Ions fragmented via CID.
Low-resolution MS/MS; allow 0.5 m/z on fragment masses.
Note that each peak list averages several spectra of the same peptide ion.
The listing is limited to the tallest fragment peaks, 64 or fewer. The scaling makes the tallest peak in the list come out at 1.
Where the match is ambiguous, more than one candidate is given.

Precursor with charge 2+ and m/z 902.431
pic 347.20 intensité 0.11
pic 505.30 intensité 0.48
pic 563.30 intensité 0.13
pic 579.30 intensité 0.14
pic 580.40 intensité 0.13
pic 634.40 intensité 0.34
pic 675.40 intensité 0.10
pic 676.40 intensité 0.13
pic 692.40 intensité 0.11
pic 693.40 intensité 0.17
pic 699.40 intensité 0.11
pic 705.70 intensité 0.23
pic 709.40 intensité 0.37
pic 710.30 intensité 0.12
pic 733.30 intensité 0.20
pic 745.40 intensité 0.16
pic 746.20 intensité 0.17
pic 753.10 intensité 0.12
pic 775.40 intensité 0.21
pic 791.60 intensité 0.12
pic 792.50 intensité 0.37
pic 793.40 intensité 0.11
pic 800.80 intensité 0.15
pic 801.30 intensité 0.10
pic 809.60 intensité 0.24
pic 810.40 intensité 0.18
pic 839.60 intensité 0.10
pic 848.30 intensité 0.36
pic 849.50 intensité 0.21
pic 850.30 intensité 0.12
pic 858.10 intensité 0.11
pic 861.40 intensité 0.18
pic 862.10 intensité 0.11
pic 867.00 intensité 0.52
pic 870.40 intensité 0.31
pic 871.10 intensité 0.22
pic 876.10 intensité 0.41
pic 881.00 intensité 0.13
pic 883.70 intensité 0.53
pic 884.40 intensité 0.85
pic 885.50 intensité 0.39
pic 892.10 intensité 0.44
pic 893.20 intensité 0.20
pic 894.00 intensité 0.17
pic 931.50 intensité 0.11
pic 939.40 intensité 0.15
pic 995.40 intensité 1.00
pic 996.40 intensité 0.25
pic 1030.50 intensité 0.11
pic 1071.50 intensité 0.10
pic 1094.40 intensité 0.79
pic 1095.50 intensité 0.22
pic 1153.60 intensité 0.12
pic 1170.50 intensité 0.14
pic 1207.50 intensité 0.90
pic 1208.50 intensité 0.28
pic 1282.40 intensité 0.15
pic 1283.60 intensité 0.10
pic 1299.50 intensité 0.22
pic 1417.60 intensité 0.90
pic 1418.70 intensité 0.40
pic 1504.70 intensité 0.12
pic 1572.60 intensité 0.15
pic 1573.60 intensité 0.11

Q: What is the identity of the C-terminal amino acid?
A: Residue: arginine (R).

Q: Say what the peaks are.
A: 347.20 y3; 505.30 y5; 579.30 b6-18; 634.40 y6; 692.40 b7-18; 693.40 b7-17; 709.40 y13^2+; 710.30 b7; 733.30 y7; 753.10 y14^2+; 848.30 y8; 867.00 y16^2+; 939.40 b9-17; 995.40 y9; 996.40 y9 isotope; 1071.50 b10; 1094.40 y10; 1095.50 y10 isotope; 1170.50 b11; 1207.50 y11; 1208.50 y11 isotope; 1299.50 b12; 1417.60 y13; 1418.70 y13 isotope; 1504.70 y14; 1572.60 b15; 1573.60 b15 isotope

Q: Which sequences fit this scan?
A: ANNSPILVM(+15.99)DVEGTDGR (very high)